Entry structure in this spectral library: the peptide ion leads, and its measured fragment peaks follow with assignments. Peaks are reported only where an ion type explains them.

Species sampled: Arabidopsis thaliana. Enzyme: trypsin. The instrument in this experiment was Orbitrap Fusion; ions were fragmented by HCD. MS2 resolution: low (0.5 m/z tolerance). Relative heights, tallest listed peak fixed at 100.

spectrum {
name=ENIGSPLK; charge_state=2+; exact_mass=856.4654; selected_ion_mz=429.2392
	226.1	23 (b2-H2O)
	244.1	26 (b2)
	260.3	12 (y2)
	339.3	12 (b3-H2O)
	357.3	60 (y3)
	358.2	16 (y3 isotope)
	396.4	6 (b4-H2O)
	426.4	6 (y4-H2O)
	444.4	19 (y4)
	483.4	21 (y5-H2O or b5-H2O)
	501.4	100 (y5 or b5)
	596.4	6 (y6-H2O)
	614.6	40 (y6)
	615.6	7 (y6 isotope)
	728.6	7 (y7)
}
Match probability: 99%

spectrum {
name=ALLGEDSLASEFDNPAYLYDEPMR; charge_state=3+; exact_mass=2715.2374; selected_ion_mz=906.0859
	300.3	9 (b6++)
	386.2	11 (y3-NH3)
	403.3	47 (y3)
	404.2	14 (y3 isotope)
	484.3	9 (b5)
	532.3	44 (y4)
	628.2	20 (y10++)
	647.4	37 (y5)
	648.3	15 (y5 isotope)
	686.4	20 (b7)
	781.5	9 (b8-H2O)
	810.5	100 (y6)
	811.4	49 (y6 isotope)
	870.7	19 (b9)
	888.6	18 (b17-H2O++)
	923.6	85 (y7)
	924.6	40 (y7 isotope)
	1086.7	86 (y8 or b11)
	1157.6	24 (y9)
	1158.6	21 (y9 isotope)
	1254.8	47 (y10)
	1255.8	37 (y10 isotope)
}
Match probability: 99%

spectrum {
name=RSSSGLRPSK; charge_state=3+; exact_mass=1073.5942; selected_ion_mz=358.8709
	234.3	12 (y2)
	331.2	36 (y3 or b3)
	372.8	100 (y7++ or b7++)
	418.3	14 (b4)
	450.8	63 (y9-H2O++)
	465.0	87 (b9++)
	475.3	59 (b5)
	487.4	25 (y4)
	657.5	14 (y6)
}
Match probability: 99%

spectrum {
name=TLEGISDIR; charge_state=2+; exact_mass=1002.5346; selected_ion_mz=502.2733
	215.2	35 (b2)
	271.3	5 (y2-NH3)
	288.3	69 (y2)
	385.3	8 (y3-H2O)
	403.4	5 (y3)
	490.4	18 (y4)
	491.5	6 (y4 isotope)
	585.5	15 (y5-H2O)
	586.6	5 (y5-H2O isotope)
	603.4	6 (y5)
	660.5	61 (y6)
	661.6	21 (y6 isotope)
	688.5	13 (a7)
	789.6	100 (y7)
	790.7	48 (y7 isotope)
	902.6	6 (y8)
}
Match probability: 99%

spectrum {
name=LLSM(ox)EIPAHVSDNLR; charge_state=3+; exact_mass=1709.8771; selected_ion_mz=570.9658
	227.1	15 (b2)
	402.2	9 (y3)
	420.8	27 (y7++)
	456.7	6 (y8++)
	505.0	44 (y9++ or b9++)
	561.6	35 (y10++)
	604.4	31 (y5)
	605.3	9 (y5 isotope)
	617.1	9 (y11-H2O++)
	625.9	10 (y11++)
	699.5	7 (y12++)
	703.6	35 (y6 or b6)
	743.0	40 (y13++)
	799.6	9 (y14++)
	840.7	9 (y7)
	1008.8	100 (y9 or b9)
	1121.8	5 (y10)
}
Match probability: 99%